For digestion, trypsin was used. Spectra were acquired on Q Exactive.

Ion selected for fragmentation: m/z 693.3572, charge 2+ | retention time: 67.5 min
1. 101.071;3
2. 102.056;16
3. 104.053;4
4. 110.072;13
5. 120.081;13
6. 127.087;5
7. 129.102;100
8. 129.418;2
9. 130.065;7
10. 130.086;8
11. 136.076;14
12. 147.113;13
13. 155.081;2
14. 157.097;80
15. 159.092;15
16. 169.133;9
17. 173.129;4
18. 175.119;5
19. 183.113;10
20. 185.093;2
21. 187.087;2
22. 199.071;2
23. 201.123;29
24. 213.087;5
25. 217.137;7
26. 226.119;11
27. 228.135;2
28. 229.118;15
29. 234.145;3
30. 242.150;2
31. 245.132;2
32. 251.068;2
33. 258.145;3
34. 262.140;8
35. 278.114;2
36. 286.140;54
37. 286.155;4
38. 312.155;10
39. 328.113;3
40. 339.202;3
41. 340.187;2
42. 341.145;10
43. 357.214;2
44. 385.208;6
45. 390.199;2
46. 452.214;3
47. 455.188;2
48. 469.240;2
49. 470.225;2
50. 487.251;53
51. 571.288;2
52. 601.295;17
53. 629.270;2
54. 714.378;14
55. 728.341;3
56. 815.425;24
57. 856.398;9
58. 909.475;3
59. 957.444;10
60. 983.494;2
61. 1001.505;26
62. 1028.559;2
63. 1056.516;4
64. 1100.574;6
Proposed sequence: GVEVWTLNPQDK (confidence 99%)
Modified residues: none
Precursor mass error: +0.8 ppm
Explained intensity: 76%
Backbone bonds with an ion: 10 of 11
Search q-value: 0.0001
Assignments:
147.113,y1
262.140,y2
390.199,y3
487.251,y4
601.295,y5
714.378,y6
815.425,y7
1001.505,y8
1100.574,y9
157.097,b2
286.140,b3
385.208,b4
571.288,b5
130.086,y1-NH3
469.240,y4-H2O
470.225,y4-NH3
983.494,y8-H2O
129.102,a2
258.145,a3
357.214,a4
201.123,int. VE-CO
226.119,int. PQ
228.135,int. LN
229.118,int. VE
286.155,int. VW
341.145,int. PQD
455.188,int. NPQD
101.071,imm Q
102.056,imm E
159.092,imm W